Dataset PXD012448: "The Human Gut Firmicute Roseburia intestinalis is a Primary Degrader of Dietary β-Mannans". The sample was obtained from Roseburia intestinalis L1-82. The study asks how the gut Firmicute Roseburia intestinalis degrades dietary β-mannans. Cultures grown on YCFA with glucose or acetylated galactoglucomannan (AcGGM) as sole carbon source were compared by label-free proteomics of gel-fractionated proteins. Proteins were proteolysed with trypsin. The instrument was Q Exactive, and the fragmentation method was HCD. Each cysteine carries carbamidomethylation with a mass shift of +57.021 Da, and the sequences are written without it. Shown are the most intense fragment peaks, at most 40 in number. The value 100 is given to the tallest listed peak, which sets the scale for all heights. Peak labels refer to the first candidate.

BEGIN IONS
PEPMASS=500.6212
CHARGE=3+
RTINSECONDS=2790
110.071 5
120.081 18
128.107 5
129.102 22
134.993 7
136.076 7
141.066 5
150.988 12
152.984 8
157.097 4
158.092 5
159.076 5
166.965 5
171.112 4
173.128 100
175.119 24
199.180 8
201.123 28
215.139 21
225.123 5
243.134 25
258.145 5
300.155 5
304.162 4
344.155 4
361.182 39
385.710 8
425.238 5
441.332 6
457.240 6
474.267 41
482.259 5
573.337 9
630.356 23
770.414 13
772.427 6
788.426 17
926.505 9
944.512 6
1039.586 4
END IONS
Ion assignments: 175.119 y1, 304.162 y2, 361.182 y3, 474.267 y4, 573.337 y5, 630.356 y6, 788.426 y8, 944.512 y10, 201.123 b2, 158.092 y1-NH3, 344.155 y3-NH3, 457.240 y4-NH3, 770.414 y8-H2O, 385.710 y8-H2O(2+), 926.505 y10-H2O, 1039.586 y11-H2O, 425.238 b4-H2O, 173.128 a2, 129.102 internal GV-CO, 141.066 internal GT-H2O, 157.097 internal GV, 159.076 internal GT, 171.112 internal LG, 215.139 internal LE-CO, 225.123 internal LE-H2O, 243.134 internal LE, 258.145 internal VGT, 300.155 internal ELG
What it could be:
1. SILELGVGTGVLGER (confidence 99%)
Monoisotopic mass: 1498.8355 Da; Precursor error: +4.2 ppm; Share of listed intensity explained: 83%; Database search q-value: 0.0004; Source protein: Methyltransferase domain protein (ubiE_1, C7GHK5); Location: 52-66; Organism: Roseburia intestinalis; Measured neutral mass: 1498.842 Da